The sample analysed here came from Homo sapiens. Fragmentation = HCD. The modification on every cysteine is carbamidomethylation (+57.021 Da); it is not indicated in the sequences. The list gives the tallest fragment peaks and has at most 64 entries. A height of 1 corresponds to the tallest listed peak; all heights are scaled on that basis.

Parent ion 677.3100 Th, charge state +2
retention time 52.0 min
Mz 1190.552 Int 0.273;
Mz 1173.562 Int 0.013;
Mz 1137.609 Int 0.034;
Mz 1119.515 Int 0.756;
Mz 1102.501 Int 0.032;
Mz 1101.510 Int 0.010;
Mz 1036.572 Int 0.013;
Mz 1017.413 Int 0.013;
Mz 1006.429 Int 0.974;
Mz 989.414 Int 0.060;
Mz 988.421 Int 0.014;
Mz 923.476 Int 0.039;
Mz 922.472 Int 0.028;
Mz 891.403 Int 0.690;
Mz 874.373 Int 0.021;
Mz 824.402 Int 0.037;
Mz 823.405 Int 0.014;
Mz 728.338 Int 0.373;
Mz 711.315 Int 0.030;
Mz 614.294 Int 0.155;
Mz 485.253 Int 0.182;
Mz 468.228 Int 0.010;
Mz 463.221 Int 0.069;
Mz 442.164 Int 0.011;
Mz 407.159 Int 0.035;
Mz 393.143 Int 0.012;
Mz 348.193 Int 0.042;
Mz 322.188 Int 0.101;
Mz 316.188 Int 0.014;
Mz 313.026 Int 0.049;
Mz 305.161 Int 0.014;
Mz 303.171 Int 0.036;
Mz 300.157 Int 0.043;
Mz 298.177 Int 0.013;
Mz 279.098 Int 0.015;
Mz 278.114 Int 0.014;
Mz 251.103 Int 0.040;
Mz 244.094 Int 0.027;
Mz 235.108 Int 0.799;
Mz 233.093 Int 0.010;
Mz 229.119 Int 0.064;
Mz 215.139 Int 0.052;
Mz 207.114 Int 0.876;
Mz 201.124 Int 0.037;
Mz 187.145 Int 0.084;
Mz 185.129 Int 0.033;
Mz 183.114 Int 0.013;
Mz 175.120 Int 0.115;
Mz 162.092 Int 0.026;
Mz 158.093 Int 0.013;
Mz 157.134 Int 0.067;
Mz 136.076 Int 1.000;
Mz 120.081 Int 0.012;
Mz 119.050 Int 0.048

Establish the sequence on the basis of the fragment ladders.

Precursor m/z 677.3100, charge 2+, neutral mass 1352.605 Da.

y ladder, starting at 19.018 for water plus a proton, read from the C-terminus:
y1 175.120: +156.102 = R
y2 322.188: +147.068 = F
y3 485.253: +163.065 = Y
y4 614.294: +129.041 = E
y5 728.338: +114.044 = N
y6 891.403: +163.065 = Y
y7 1006.429: +115.026 = D
y8 1119.515: +113.086 = L/I
y9 1190.552: +71.037 = A
Delta (MH+ - last y): 163.06 = Y

b series from the N-terminal end, starting value H+ (1.007):
b2 235.108: +234.101 = possibly A + Y, or F + S, or H + P (order not shown)
b3 348.193: +113.085 = L/I
b4 463.221: +115.028 = D

So the match is YALDYNEYFR, and its mass works out to 1352.604 Da. The mass differences alone cannot distinguish L from I.

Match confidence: very strong, 99%
What each peak is: 175.12 (y1) | 322.19 (y2) | 485.25 (y3) | 614.29 (y4) | 728.34 (y5) | 891.40 (y6) | 1006.43 (y7) | 1119.52 (y8) | 1190.55 (y9) | 235.11 (b2) | 348.19 (b3) | 463.22 (b4) | 158.09 (y1-NH3) | 305.16 (y2-NH3) | 468.23 (y3-NH3) | 711.32 (y5-NH3) | 874.37 (y6-NH3) | 988.42 (y7-H2O) | 1101.51 (y8-H2O) | 207.11 (a2) | 157.13 (int AL-CO) | 185.13 (int AL) | 201.12 (int LD-CO) | 229.12 (int LD) | 244.09 (int NE) | 251.10 (int DY-CO) | 278.11 (int YN) | 279.10 (int DY) | 300.16 (int ALD) | 393.14 (int DYN) | 407.16 (int YNE) | 120.08 (imm F) | 136.08 (imm Y)